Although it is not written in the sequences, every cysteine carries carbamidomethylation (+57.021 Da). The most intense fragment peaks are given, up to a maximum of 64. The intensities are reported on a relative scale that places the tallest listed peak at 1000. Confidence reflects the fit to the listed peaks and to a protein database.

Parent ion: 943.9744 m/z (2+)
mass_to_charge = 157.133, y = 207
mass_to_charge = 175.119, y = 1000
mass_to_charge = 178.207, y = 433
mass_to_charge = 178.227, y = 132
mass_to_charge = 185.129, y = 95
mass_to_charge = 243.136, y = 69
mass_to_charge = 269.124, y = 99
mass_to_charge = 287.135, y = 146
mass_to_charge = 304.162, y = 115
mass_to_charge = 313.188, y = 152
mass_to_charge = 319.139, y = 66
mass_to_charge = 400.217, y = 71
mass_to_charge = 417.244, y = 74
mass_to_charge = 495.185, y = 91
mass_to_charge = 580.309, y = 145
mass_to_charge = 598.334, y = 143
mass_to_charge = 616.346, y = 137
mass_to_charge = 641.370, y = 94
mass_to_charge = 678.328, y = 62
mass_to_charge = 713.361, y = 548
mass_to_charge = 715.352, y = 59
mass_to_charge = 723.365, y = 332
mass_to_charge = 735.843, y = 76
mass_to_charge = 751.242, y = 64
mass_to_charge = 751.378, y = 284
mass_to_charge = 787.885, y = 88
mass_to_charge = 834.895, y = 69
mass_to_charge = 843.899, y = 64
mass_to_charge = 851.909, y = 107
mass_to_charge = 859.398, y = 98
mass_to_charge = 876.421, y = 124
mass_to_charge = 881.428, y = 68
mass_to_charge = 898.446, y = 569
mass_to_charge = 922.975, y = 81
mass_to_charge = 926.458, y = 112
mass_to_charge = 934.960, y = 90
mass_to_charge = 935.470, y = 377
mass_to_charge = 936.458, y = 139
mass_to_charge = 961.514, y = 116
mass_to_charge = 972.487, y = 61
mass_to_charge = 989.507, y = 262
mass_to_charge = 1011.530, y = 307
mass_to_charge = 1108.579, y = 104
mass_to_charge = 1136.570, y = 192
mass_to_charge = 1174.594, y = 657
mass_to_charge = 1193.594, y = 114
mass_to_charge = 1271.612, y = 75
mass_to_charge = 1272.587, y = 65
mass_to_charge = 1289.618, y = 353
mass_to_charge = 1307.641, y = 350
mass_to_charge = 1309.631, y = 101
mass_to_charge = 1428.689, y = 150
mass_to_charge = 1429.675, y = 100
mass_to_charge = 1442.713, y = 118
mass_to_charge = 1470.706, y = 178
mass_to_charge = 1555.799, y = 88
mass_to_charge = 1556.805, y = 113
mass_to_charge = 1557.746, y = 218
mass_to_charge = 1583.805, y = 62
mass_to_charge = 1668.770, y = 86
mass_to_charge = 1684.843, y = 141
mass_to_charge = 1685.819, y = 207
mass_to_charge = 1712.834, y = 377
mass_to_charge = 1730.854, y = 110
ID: ALQERDYIFGNYIER 99%
Modifications: none | Molecular formula: C85H127N23O26 | Monoisotopic mass: 1885.9323 Da | Error: +1.1 ppm | Bond coverage: 13 of 14 | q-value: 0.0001 | Order not shown by the fragments: A1-L2
Identified fragments: a2 at 157.13, y1 at 175.12, b2 at 185.13, IE internal at 243.14, y2-17 at 287.14, y2 at 304.16, b3 at 313.19, FGN internal at 319.14, y3-17 at 400.22, y3 at 417.24, y4 at 580.31, b5 at 598.33, b6 at 713.36, y11^2+ at 723.37, y6 at 751.38, y12^2+ at 787.89, y13^2+ at 851.91, b7-17 at 859.40, b7 at 876.42, y7-17 at 881.43, y7 at 898.45, prec-18^2+ at 934.96, prec-17^2+ at 935.47, a8 at 961.51, b8-17 at 972.49, b8 at 989.51, y8 at 1011.53, a9 at 1108.58, b9 at 1136.57, y9 at 1174.59, b10 at 1193.59, y10-18 at 1271.61, y10-17 at 1272.59, y10 at 1289.62, b11 at 1307.64, y11-17 at 1428.69, a12 at 1442.71, b12 at 1470.71, a13 at 1555.80, a13 M+1 at 1556.81, y12-17 at 1557.75, b13 at 1583.81, a14 at 1684.84, b14 at 1712.83

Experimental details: Source species: Macaca mulatta. Aged female rhesus monkeys received a cortical injury to the hand area of primary motor cortex and were given intravenous vehicle (PBS) or mesenchymal stromal cell-derived extracellular vesicles; brain tissue, CSF and plasma proteomes were profiled over time. These runs are depleted plasma collected 14 days after injury, before the second infusion, from six monkeys. Experimental condition: material: depleted plasma; health: cortical injury of primary motor cortex; time: 14 days after injury (before second infusion). Digestion: trypsin. Which instrument and fragmentation? Orbitrap Fusion Lumos and HCD.